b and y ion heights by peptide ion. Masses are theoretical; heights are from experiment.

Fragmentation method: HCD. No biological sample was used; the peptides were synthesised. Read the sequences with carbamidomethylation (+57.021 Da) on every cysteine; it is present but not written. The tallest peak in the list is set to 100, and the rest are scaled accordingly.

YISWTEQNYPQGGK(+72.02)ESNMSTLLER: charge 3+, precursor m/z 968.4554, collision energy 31
175.119 100 y1
277.155 15 b2
304.162 51 y2
364.187 14 b3
417.246 28 y3
530.330 6 y4
550.266 22 b4
631.377 17 y5
651.314 2 b5
718.409 37 y6
747.367 6 y13 2+
780.356 15 b6
849.450 19 y7
859.923 58 y15 2+
908.415 70 b7
941.454 64 y16 2+
963.493 49 y8
1022.458 9 b8
1050.525 23 y9
1062.505 8 y18 2+
1127.026 10 y19 2+
1177.550 10 y20 2+
1179.567 49 y10
1187.518 3 b20 2+
1270.590 7 y21 2+
1300.602 6 b22 2+
1370.648 2 y23 2+
1379.683 2 y11
1436.705 22 y12
1467.654 2 b12
1493.726 16 y13

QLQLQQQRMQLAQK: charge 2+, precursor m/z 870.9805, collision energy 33
147.113 23 y1
242.150 47 b2
275.171 44 y2
346.208 91 y3
370.208 29 b3
459.293 100 y4
483.293 9 b4
587.351 46 y5

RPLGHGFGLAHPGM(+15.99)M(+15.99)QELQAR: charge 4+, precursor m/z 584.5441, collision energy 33
175.119 48 y1
246.156 15 y2
281.166 81 b5 2+
309.677 74 b6 2+
367.245 6 b3
374.215 28 y3
381.877 3 b11 3+
383.211 21 b7 2+
411.722 42 b8 2+
424.267 79 b4
433.235 11 b13 3+
446.221 49 y7 2+
468.264 32 b9 2+
482.247 11 b14 3+
487.299 50 y4
503.783 34 b10 2+
531.259 17 b15 3+
561.326 29 b5
572.312 39 b11 2+
573.945 5 b16 3+
596.776 73 y10 2+
616.341 41 y5
618.347 23 b6
649.349 5 b13 2+
665.306 8 y11 2+
722.867 8 b14 2+
785.877 18 y14 2+
796.385 5 b15 2+
822.437 10 b8
859.411 8 y15 2+
860.414 7 b16 2+
887.922 9 y16 2+
891.435 50 y7
935.521 11 b9
1006.558 100 b10
1038.471 4 y8
1095.492 5 y9
1143.617 9 b11
1192.545 18 y10

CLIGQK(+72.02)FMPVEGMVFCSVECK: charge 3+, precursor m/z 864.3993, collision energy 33
147.113 100 y1
311.647 34 y5 2+
444.228 41 b4
919.471 36 b7

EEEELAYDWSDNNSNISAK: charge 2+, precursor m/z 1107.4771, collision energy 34
147.113 24 y1
218.150 14 y2
259.092 100 b2
305.182 50 y3
388.135 51 b3
418.266 14 y4
517.178 15 b4
532.309 14 y5
619.341 22 y6
630.262 11 b5
847.427 24 y8
962.454 26 y9
1049.486 54 y10
1235.565 41 y11
1350.592 35 y12
1513.655 39 y13
1584.693 26 y14

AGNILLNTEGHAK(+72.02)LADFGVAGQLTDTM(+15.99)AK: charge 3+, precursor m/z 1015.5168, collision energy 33
129.066 13 b2
147.113 20 y1
218.150 12 y2
243.109 100 b3
356.193 66 b4
365.185 21 y3
462.229 7 y8 2+
466.233 39 y4
469.277 36 b5
581.260 21 y5
582.361 16 b6
682.308 49 y6
696.367 4 b13 2+
752.910 5 b14 2+
795.392 33 y7
845.942 8 b16 2+
923.450 44 y8
947.987 5 b18 2+
980.472 77 y9
1051.509 84 y10
1120.575 14 b11
1150.577 11 y11
1191.612 19 b12
1207.599 28 y12
1232.095 7 y23 2+
1288.637 5 y24 2+
1290.159 8 b25 2+
1340.682 5 b26 2+
1345.179 8 y25 2+
1354.667 14 y13
1391.728 26 b13
1469.694 11 y14
1504.812 13 b14
1540.731 15 y15
1575.849 7 b15
1653.815 9 y16
1690.876 11 b16

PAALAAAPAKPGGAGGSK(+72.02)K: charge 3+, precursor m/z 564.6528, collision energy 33
147.113 11 y1
169.097 43 b2
240.134 63 b3
347.229 3 y2
353.218 20 b4
415.722 19 y9 2+
424.255 14 b5
479.769 12 y10 2+
491.282 3 y4
495.293 13 b6
548.304 7 y5
563.814 39 y12 2+
566.330 7 b7
599.333 17 y13 2+
619.341 3 y6
634.852 8 y14 2+
670.370 29 y15 2+
676.362 5 y7
726.912 9 y16 2+
733.384 13 y8
762.431 10 y17 2+
797.949 7 y18 2+
830.437 100 y9
958.532 7 y10
1029.569 5 y11
1126.621 30 y12
1197.659 4 y13
1268.696 3 y14

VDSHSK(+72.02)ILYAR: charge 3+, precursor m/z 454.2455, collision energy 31
175.119 35 y1
205.113 7 y3 2+
215.103 18 b2
246.156 23 y2
261.655 6 y4 2+
318.197 1 y5 2+
363.674 10 b6 2+
409.219 88 y3
420.217 3 b7 2+
439.194 5 b4
476.759 1 b8 2+
522.303 87 y4
526.226 6 b5
530.301 40 y8 2+
558.290 1 b9 2+
573.817 28 y9 2+
631.330 100 y10 2+
635.388 34 y5
726.342 34 b6
835.504 14 y6
839.426 13 b7
922.536 54 y7
952.510 1 b8
1059.595 2 y8

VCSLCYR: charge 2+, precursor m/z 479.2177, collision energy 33
175.119 44 y1
260.106 10 b2
338.182 9 y2
347.138 1 b3
429.683 4 y6 2+
498.213 19 y3
611.297 21 y4
698.329 100 y5
858.360 53 y6

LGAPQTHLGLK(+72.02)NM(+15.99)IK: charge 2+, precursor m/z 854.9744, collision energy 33
147.113 33 y1
171.113 47 b2
242.150 27 b3
260.197 29 y2
339.203 17 b4
521.275 21 y4
568.309 17 b6
621.847 18 y10 2+
705.368 37 b7
721.391 22 y5
734.403 97 y12 2+
818.452 49 b8
834.475 13 y6
891.497 100 y7
988.557 28 b10
1004.581 41 y8
1141.640 52 y9
1188.674 25 b11
1242.688 30 y10
1302.716 15 b12